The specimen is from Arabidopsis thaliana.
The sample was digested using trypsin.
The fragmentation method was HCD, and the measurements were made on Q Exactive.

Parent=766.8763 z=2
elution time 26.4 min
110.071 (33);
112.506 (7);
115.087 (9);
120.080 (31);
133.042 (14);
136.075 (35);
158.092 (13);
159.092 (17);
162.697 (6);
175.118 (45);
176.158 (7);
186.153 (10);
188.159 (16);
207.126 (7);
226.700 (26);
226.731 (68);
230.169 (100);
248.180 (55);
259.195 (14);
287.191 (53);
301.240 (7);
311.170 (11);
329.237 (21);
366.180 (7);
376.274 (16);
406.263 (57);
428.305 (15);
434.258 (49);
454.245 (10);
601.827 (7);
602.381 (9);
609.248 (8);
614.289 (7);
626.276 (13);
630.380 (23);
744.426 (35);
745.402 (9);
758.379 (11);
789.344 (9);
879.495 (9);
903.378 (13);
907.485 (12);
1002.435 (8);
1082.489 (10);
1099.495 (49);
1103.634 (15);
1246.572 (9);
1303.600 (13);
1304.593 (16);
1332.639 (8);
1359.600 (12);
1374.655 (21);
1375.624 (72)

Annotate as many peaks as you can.
mz,ion
175.118,y(1)+
626.276,y(5)+
789.344,y(6)+
903.378,y(7)+
1002.435,y(8)+
1099.495,y(9)+
1246.572,y(10)+
287.191,b(1)+
434.258,b(2)+
630.380,b(4)+
744.426,b(5)+
907.485,b(6)+
158.092,y(1)-NH3+
609.248,y(5)-NH3+
1082.489,y(9)-NH3+
259.195,a(1)+
406.263,a(2)+
602.381,a(4)+
879.495,a(6)+
758.379,prec-NH3++
311.170,PVN internal
120.080,immonium F
133.042,immonium C(cam)
136.075,immonium Y
230.169,tag ion

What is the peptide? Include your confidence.
(tmt)-GFPVNYC(cam)SGFR - 99%

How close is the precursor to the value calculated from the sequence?
Calculated m/z: 766.8795; error: -4.2 ppm.

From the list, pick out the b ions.
b1, b2, b4, b5 and b6.